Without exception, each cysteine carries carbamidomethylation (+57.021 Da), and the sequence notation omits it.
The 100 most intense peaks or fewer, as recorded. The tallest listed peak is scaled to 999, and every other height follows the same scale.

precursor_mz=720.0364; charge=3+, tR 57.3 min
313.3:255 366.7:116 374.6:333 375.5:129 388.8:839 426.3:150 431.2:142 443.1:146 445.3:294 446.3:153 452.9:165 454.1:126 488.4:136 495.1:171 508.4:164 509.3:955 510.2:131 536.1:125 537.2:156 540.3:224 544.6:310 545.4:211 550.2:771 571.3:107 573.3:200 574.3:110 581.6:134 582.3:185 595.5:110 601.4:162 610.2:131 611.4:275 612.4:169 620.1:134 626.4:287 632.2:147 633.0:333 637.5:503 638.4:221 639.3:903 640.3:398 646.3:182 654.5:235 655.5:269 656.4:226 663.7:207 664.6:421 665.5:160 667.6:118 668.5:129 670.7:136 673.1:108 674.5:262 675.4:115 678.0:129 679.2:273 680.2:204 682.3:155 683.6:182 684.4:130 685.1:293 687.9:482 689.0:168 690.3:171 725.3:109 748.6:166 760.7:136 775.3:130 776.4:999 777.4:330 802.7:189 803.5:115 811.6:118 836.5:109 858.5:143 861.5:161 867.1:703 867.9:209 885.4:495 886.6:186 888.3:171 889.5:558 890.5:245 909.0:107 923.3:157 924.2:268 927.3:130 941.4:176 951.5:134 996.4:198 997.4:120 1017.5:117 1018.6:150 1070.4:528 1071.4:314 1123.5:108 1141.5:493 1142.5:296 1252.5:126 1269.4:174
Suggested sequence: MR(+10)EIVHIQAGQCGNQIGTK(+8)
Estimated confidence: confident, 99%
Alternatives: none found
Calculated mass: 2157.0902 Da
Cleavages seen: 12 of 18
Protein's organism: Homo sapiens
Observed mass: 2157.087 Da
Order taken from the database: M1-I4, N14-Q15, G17-K19
Peak labels:
ion	m/z
y3	313.3
b6 2+	388.8
y4	426.3
b7 2+	445.3
b8 2+	509.3
b4	540.3
b9 2+	544.6
y11 2+	571.3
b10 2+	573.3
a5	611.4
b11 2+	637.5
b5	639.3
b5 iso1	640.3
y6	668.5
y7	725.3
b6	776.4
b6 iso1	777.4
b15 2+	867.1
y8	885.4
y8 iso1	886.6
b7	889.5
b7 iso1	890.5
b8	1017.5
y10	1070.4
y10 iso1	1071.4
y11	1141.5
y11 iso1	1142.5

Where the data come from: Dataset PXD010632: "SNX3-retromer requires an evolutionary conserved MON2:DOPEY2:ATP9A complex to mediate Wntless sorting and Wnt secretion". The sample originates from Homo sapiens. The sample: strain: RPE-1; material: cell lysate; extract: GFP nanotrap immunoprecipitation; silac channels: GFP (light), GFP-SNX3 (medium), GFP-SNX12 (heavy). Protein digestion was performed with trypsin. The instrument was LTQ Orbitrap Velos, and the fragmentation method was CID. Fragment tolerance: 0.5 m/z.